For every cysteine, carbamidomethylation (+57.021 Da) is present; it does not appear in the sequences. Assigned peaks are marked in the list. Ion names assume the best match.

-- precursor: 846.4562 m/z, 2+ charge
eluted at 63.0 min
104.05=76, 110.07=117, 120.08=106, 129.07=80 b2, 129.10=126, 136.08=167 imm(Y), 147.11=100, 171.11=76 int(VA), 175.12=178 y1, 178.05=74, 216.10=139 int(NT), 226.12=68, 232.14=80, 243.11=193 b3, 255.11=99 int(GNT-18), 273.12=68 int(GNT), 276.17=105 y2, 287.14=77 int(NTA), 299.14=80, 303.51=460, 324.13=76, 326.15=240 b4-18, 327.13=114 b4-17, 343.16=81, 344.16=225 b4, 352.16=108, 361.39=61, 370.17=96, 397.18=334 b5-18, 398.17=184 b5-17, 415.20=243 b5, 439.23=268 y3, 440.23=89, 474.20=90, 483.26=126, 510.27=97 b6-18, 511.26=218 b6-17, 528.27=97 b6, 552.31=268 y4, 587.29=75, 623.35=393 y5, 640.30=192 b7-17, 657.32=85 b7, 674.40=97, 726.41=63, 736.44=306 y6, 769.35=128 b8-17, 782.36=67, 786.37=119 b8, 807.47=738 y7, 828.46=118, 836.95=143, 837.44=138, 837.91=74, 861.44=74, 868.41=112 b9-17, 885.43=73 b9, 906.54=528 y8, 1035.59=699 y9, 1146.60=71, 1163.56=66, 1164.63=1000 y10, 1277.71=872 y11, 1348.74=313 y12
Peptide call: AGNTALEEVALALYTR (confidence 99%)
PTMs: none | Elemental formula: C74H122N20O25 | Monoisotopic mass: 1690.8890 Da | Precursor error: +5.2 ppm | Matched intensity: 75% | Backbone bonds with an ion: 14 of 15 | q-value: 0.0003 | Order not shown by the fragments: A1-G2

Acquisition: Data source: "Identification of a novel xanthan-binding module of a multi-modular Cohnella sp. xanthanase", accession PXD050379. Organism(s): Cohnella sp. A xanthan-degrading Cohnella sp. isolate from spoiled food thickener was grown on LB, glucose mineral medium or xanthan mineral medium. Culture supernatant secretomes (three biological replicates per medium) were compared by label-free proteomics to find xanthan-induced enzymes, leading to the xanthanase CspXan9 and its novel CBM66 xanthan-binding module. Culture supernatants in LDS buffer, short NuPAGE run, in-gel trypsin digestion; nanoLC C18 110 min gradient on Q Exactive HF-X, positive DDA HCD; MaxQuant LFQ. Recorded for this sample: strain: 56 VKM B-36720; genome: JAZDQE000000000; material: culture supernatant (secretome); extract: in-gel tryptic digest. Protein digestion was performed with trypsin. How were the ions fragmented? By HCD.